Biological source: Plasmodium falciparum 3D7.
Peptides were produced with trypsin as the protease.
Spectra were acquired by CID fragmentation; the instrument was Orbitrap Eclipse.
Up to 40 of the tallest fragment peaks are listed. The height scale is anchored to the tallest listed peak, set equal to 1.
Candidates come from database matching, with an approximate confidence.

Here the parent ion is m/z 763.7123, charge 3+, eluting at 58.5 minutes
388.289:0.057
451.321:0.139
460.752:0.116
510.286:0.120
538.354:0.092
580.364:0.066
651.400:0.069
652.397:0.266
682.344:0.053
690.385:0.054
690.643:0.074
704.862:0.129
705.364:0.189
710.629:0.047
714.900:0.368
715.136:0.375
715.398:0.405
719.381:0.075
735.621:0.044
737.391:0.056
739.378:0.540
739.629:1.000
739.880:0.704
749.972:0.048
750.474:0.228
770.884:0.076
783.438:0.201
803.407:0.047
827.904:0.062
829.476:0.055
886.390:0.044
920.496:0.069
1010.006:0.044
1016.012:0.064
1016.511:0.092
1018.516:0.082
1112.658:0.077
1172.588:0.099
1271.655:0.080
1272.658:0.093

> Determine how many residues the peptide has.
Number of residues: 14.

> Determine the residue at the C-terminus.
It is lysine (K).

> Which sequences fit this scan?
[+304.2071]-NVS[+79.9663]IENNDVHMNSK[+304.2071] [0.99]

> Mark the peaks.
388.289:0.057 ?
451.321:0.139 y1
460.752:0.116 y5++
510.286:0.120 y6++
538.354:0.092 y2
580.364:0.066 ?
651.400:0.069 ?
652.397:0.266 y3
682.344:0.053 ?
690.385:0.054 ?
690.643:0.074 ?
704.862:0.129 b10-H3PO4++
705.364:0.189 b10-H3PO4++ 13C
710.629:0.047 ?
714.900:0.368 ?
715.136:0.375 ?
715.398:0.405 ?
719.381:0.075 ?
735.621:0.044 ?
737.391:0.056 ?
739.378:0.540 ?
739.629:1.000 ?
739.880:0.704 ?
749.972:0.048 ?
750.474:0.228 ?
770.884:0.076 ?
783.438:0.201 y4
803.407:0.047 ?
827.904:0.062 ?
829.476:0.055 b5-H3PO4
886.390:0.044 ?
920.496:0.069 y5
1010.006:0.044 ?
1016.012:0.064 ?
1016.511:0.092 ?
1018.516:0.082 ?
1112.658:0.077 ?
1172.588:0.099 b8-H3PO4
1271.655:0.080 b9-H3PO4
1272.658:0.093 b9-H3PO4 13C

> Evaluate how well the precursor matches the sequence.
Compared with the calculated m/z (763.7112), the error amounts to +1.5 ppm.

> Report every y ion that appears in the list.
y1, y2, y3, y4, y5 and y6.

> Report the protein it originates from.
18S rRNA aminocarboxypropyltransferase (PF3D7_1220500, Q8I5K8), residues 48 to 61.

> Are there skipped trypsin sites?
No missed cleavages.